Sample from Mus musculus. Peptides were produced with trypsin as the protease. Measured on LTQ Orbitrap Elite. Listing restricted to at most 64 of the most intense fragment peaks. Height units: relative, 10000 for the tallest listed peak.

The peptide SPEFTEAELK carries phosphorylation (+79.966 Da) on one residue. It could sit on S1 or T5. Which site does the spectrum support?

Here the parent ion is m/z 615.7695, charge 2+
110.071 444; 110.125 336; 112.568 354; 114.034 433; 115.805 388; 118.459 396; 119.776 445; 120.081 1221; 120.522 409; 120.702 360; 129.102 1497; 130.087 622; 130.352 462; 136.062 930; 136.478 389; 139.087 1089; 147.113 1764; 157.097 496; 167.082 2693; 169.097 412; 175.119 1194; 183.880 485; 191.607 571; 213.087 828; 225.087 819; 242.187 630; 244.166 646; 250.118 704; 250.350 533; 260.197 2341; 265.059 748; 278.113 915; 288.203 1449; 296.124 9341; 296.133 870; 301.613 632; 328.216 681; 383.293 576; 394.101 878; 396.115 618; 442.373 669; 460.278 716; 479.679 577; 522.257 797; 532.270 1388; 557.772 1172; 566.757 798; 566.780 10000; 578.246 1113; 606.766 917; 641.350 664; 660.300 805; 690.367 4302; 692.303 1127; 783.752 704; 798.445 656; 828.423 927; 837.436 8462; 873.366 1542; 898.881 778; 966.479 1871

The ion evidence from y6 at 690.367, y7 at 837.436 and y8 at 966.479 matches a modified S1 and not a modification on T5. Site assignment: S1 (S(ph)PEFTEAELK).

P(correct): 0.99
Peak identities: 566.780 prec-H3PO4^2 | 296.124 b3-H3PO4 | 837.436 y7 | 690.367 y6 | 167.082 b2-H3PO4 | 260.197 y2 | 966.479 y8 | 147.113 y1 | 873.366 b8-H3PO4 | 129.102 y1-H2O | 532.270 y9^2 | 120.081 imm F | 606.766 prec-H2O^2 | 394.101 b3 | 265.059 b2 | 460.278 y4 | 242.187 y2-H2O | 130.087 y1-NH3